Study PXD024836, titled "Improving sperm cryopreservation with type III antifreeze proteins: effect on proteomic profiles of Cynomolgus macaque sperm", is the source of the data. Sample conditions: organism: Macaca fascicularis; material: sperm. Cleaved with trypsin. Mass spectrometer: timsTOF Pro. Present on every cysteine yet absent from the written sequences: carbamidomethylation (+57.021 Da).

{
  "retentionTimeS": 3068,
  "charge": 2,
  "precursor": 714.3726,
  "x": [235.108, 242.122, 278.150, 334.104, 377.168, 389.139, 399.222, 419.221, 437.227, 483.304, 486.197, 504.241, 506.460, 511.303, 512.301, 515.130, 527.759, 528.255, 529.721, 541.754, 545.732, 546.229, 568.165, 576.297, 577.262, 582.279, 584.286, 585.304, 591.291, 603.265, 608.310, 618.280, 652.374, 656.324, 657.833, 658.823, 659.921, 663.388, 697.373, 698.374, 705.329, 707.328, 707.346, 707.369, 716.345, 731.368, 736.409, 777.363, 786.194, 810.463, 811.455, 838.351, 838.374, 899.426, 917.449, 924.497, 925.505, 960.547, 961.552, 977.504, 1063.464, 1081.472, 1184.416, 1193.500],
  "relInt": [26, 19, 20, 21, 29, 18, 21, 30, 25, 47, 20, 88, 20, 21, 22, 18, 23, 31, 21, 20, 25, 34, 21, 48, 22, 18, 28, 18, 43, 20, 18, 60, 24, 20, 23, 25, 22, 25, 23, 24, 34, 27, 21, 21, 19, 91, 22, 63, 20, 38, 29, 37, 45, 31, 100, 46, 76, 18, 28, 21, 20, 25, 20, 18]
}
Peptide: LFLHWINPEMK
Match confidence: 99%
Modifications: none; Calculated monoisotopic mass: 1426.7431 Da; Precursor error: -8.7 ppm; Intensity explained: 34%; Backbone bonds with an ion: 8 of 10; Observed mass: 1426.731 Da; Residues the ladder does not order: P8-E9, M10-K11
Labelled peaks:
- y2, 278.150
- internal LHW, 437.227
- a4, 483.304
- y4, 504.241
- b4, 511.303
- y8^2+, 527.759
- y9^2+, 584.286
- y5, 618.280
- y10^2+, 657.833
- b5, 697.373
- y6, 731.368
- b6, 810.463
- y7-H2O, 899.426
- y7, 917.449
- b7, 924.497